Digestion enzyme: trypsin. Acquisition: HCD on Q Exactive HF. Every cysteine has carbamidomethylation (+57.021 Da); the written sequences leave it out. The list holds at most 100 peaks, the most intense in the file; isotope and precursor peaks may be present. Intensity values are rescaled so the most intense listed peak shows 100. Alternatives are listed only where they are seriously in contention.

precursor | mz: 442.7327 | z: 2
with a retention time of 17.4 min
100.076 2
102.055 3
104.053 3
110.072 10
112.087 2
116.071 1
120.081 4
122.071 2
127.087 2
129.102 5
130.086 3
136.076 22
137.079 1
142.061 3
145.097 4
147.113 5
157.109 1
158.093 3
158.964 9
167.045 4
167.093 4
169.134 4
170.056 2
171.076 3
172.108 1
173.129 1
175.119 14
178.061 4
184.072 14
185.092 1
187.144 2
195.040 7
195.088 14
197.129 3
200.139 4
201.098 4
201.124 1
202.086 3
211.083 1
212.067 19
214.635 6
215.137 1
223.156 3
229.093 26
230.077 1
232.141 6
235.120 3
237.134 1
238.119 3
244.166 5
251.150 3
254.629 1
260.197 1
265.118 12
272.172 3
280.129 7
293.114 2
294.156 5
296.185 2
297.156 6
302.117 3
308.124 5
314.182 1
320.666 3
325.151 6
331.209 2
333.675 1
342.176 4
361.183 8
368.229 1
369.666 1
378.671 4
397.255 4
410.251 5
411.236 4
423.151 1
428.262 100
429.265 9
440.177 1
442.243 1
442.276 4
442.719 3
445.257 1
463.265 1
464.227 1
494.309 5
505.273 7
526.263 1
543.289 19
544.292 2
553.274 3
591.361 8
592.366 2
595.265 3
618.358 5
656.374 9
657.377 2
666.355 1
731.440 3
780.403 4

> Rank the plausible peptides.
NNIDPVGR (confident, 99%)

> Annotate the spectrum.
112.087 is imm R-NH3, 157.109 is y1-H2O, 158.093 is y1-NH3, 169.134 is int(PV-CO), 175.119 is y1, 197.129 is int(PV), 201.098 is a2, 211.083 is b2-H2O, 212.067 is b2-NH3, 214.635 is y4++, 215.137 is y4++ isotope, 229.093 is b2, 232.141 is y2, 314.182 is a3, 325.151 is b3-NH3, 331.209 is y3, 342.176 is b3, 410.251 is y4-H2O, 411.236 is y4-NH3, 428.262 is y4, 429.265 is y4 isotope, 440.177 is b4-NH3, 526.263 is y5-NH3, 543.289 is y5, 544.292 is y5 isotope, 656.374 is y6, 657.377 is y6 isotope

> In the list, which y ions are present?
y1, y2, y3, y4, y5 and y6.

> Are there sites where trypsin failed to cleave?
Missed cleavages: none.